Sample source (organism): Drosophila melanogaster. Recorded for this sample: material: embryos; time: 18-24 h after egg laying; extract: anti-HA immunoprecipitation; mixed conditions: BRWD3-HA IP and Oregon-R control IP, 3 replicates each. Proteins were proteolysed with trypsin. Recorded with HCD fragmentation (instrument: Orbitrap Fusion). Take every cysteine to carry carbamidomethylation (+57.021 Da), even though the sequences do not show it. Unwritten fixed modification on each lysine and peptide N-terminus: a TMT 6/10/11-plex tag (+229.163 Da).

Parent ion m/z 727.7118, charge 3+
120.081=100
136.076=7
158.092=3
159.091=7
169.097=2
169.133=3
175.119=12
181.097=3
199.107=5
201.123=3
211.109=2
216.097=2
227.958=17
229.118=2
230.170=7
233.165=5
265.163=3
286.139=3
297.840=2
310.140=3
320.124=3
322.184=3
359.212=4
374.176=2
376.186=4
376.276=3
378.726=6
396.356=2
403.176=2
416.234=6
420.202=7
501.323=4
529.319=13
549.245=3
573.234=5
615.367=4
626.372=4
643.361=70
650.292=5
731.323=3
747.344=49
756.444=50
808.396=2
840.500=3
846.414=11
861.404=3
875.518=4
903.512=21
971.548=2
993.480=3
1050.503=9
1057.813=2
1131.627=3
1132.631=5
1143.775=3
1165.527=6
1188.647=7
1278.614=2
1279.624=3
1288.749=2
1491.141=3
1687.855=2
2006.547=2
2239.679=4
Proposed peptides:
1. EGINIFLDGFVPTENMR, 0.99
Molecular formula: C95[13C]4H154N23[15N]O29S | Mass error: -0.1 ppm | Cleavages seen: 15 of 16 | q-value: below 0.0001 | From protein: Protein Pixie (pix, Q9VSS1) | Position in protein: 315-331 | Organism: Drosophila melanogaster | Measured neutral mass: 2180.114 Da | Order taken from the database: N15-M16
Fragment assignments:
175.119: y1+
420.202: y3+
549.245: y4+
650.292: y5+
747.344: y6+
374.176: y6++
846.414: y7+
993.480: y8+
1050.503: y9+
1165.527: y10+
1278.614: y11+
359.212: b1+
416.234: b2+
529.319: b3+
643.361: b4+
756.444: b5+
903.512: b6+
1131.627: b8+
1188.647: b9+
158.092: y1-NH3+
403.176: y3-NH3+
501.323: a3+
615.367: a4+
875.518: a6+
181.097: internal-PT-H2O
199.107: internal-PT
201.123: internal-LD-CO
229.118: internal-LD
286.139: internal-LDG
320.124: internal-DGF
376.186: internal-FLD
573.234: internal-PTENM
120.081: F immonium
230.170: tag ion
1132.631: b8+ isotope
1279.624: y11+ isotope